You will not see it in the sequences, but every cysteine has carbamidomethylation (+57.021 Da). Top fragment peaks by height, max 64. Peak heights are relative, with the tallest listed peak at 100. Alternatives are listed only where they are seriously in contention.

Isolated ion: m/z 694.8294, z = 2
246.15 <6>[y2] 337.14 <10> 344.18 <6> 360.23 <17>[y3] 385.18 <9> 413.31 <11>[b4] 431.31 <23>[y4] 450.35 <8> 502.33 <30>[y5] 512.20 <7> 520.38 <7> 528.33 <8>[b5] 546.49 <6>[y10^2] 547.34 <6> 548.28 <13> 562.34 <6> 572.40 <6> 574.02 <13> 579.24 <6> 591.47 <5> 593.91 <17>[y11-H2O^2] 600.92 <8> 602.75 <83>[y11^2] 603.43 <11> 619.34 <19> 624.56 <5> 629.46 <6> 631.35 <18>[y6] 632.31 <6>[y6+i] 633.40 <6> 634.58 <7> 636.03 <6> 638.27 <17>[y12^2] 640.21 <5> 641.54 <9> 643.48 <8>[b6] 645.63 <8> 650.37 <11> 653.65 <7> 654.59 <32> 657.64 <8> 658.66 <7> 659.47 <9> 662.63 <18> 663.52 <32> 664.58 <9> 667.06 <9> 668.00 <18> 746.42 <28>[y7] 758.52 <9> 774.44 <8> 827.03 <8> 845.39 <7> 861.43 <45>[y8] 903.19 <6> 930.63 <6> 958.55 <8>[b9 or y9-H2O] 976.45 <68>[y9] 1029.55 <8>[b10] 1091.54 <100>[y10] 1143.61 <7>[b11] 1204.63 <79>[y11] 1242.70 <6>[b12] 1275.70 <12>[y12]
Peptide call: IALDDDDEAANVK
Estimated confidence: 99%
Monoisotopic mass: 1387.6467 Da | Precursor error: -1.8 ppm | Matched intensity: 60% | Precursor neutral mass: 1387.644 Da

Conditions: Proteolysis was carried out with trypsin. MS2 resolution: low (0.5 m/z tolerance).